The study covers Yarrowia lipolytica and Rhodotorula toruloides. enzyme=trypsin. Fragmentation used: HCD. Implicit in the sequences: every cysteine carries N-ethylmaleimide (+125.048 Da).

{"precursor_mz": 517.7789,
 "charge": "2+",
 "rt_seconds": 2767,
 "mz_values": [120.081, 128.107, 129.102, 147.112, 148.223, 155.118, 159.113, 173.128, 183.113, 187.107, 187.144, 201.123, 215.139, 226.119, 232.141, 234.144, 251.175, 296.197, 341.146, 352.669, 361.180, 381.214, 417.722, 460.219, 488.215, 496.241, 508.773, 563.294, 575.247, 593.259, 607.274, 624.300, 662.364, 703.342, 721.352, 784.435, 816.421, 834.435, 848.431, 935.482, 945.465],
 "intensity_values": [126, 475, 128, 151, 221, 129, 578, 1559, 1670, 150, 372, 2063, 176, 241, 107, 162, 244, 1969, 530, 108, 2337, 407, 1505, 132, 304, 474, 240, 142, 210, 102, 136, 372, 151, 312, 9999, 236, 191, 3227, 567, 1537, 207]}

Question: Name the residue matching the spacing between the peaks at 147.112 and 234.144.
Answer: The spacing comes out at 87.032. That corresponds to serine (S), residue mass 87.032.

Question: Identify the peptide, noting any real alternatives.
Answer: VTLPQDFSK (99%)

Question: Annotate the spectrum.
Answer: 721.352 y6; 834.435 y7; 361.180 y6 2+; 201.123 b2; 296.197 b3-H2O; 183.113 b2-H2O; 173.128 a2; 935.482 y8; 417.722 y7 2+; 341.146 int(PQD); 496.241 y4; 381.214 y3; 624.300 y5; 187.144 int(TL-CO); 703.342 y6-H2O; 488.215 int(PQDF); 226.119 int(PQ); 508.773 p-H2O 2+; 575.247 int(PQDFS); 816.421 y7-H2O; 215.139 int(TL); 234.144 y2; 147.112 y1; 607.274 y5-NH3; 129.102 y1-H2O; 120.081 imm(F); 352.669 y6-NH3 2+